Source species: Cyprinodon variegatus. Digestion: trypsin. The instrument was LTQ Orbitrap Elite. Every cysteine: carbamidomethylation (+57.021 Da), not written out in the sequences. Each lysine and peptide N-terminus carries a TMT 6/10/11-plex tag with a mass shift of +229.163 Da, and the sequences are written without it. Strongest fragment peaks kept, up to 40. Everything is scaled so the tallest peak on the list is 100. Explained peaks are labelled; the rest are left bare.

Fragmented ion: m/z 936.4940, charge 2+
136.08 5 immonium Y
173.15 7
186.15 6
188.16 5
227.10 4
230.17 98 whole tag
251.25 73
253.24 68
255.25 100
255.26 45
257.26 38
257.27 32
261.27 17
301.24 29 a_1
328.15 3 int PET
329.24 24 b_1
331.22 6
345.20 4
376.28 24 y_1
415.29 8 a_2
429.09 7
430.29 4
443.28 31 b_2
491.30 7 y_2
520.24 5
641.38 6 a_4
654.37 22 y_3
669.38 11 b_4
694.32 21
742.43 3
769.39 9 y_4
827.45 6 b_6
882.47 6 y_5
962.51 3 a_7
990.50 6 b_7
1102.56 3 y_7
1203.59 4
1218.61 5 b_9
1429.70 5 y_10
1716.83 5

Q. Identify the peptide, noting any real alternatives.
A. VNPETGYIDYDK [99%]